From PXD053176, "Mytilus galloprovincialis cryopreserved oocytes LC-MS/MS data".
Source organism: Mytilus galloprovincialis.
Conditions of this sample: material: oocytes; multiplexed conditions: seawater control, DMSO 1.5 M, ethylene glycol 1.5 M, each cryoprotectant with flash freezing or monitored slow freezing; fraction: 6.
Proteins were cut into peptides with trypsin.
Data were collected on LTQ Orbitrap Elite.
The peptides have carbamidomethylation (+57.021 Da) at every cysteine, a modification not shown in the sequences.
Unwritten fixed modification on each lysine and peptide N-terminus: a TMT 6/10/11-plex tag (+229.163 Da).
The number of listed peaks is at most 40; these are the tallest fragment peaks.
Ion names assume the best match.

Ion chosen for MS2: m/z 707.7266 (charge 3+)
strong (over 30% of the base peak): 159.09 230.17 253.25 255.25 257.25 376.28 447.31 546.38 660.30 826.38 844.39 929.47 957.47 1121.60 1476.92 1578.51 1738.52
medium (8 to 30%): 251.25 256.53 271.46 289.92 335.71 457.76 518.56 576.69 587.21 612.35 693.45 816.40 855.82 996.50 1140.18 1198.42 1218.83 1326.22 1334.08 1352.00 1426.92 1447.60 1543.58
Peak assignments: 159.09 (immonium W), 230.17 (intact tag), 376.28 (y1), 447.31 (y2), 546.38 (y3), 660.30 (b4), 693.45 (y4), 816.40 (a6), 826.38 (b6-H2O), 844.39 (b6), 929.47 (a7), 957.47 (b7)
Shortlist:
1. DDEAPSIWLTAFVAK, 99%
PTMs: only the fixed ones
Chemical formula: C93[13C]8H155N19[15N]2O28
Monoisotopic mass: 2120.1560 Da
Precursor mass error: +1.0 ppm
Cleavages seen: 7 of 14
Protein's organism: Mytilus galloprovincialis
Precursor neutral mass: 2120.158 Da